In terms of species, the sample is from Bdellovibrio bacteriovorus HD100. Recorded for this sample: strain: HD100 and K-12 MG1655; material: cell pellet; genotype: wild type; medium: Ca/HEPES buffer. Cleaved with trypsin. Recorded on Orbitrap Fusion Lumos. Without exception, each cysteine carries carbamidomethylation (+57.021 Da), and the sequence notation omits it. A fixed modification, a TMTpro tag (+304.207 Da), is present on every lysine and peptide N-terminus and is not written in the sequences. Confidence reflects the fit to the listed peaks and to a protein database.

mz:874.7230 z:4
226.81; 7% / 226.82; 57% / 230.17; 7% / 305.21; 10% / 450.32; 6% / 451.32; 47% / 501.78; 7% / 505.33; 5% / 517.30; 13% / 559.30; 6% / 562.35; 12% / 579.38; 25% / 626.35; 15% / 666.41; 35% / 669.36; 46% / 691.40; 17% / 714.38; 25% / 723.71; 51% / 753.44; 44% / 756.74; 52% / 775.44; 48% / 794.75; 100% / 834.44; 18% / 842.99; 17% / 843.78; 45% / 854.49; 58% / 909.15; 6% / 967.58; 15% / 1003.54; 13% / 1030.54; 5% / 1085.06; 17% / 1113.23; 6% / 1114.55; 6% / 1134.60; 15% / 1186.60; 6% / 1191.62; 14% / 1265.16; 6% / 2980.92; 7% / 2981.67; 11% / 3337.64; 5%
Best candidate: TVADTTHSKPTEEYVNFLTSSQK (99%)
Modified residues: only the fixed ones
Formula: C136[13C]21H250N32[15N]6O50
Error: -2.4 ppm
Bond coverage: 15 of 22
Source protein: adenosylhomocysteine nucleosidase (pfs, Q6MJW3)
Residues: 207-229
Organism: Bdellovibrio bacteriovorus
Measured neutral mass: 3494.863 Da
Order taken from the database: T1-V2, A3-D4, T5-S8, P10-E12
Marked peaks: whole tag at 305.21, y1+ at 451.32, b2+ at 505.33, b9+++ at 517.30, b8++ at 559.30, y2-NH3+ at 562.35, y2+ at 579.38, b12+++ at 626.35, y3+ at 666.41, b13+++ at 669.36, b4+ at 691.40, b14+++ at 723.71, y4+ at 753.44, b15+++ at 756.74, b9++ at 775.44, b16+++ at 794.75, b17+++ at 843.78, y5+ at 854.49, y6+ at 967.58, b13++ at 1003.54, b14++ at 1085.06, b15++ at 1134.60, b16++ at 1191.62, b17++ at 1265.16